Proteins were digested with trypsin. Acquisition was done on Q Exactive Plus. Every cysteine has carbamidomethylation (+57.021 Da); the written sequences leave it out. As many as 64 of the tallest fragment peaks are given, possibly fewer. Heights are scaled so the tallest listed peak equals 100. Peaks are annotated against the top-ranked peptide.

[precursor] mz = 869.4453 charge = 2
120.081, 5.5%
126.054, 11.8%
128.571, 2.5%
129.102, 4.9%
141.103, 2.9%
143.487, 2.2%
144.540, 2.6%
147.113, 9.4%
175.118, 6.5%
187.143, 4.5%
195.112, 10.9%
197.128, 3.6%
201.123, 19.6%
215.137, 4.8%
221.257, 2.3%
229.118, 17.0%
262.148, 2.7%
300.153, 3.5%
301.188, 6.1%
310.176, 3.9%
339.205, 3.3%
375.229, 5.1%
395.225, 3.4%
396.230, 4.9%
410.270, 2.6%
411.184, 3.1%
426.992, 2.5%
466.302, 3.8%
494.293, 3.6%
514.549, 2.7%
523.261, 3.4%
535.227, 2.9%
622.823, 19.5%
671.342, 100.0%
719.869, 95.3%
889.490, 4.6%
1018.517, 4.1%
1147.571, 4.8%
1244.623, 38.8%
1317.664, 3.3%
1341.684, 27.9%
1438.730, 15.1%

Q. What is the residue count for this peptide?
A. 15 amino acid residues.

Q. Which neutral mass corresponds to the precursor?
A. First m/z − 1.00728, then × 2: 1736.876 Da.

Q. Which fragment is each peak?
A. 175.118 (y(1)) | 262.148 (y(2)) | 375.229 (y(3)) | 889.490 (y(7)) | 1018.517 (y(8)) | 1147.571 (y(9)) | 1244.623 (y(10)) | 622.823 (y(10)^2) | 1341.684 (y(11)) | 671.342 (y(11)^2) | 1438.730 (y(12)) | 719.869 (y(12)^2) | 229.118 (b(2)) | 300.153 (b(3)) | 201.123 (a(2)) | 195.112 (int. PP)

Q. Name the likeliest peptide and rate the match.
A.
#1 DLAPPPEECLQLISR [99%]

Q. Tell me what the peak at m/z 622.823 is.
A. Ion y(10)^2 is the peak at m/z 622.823: the last 10 residues (PEECLQLISR), charge 2+.

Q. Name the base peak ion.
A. It is y(11)^2 at m/z 671.342: the last 11 residues (PPEECLQLISR), charge 2+.

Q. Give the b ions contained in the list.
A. b2 and b3.

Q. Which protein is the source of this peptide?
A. Nuclear pore complex protein Nup88 (Nup88, Q8CEC0), residues 559 to 573.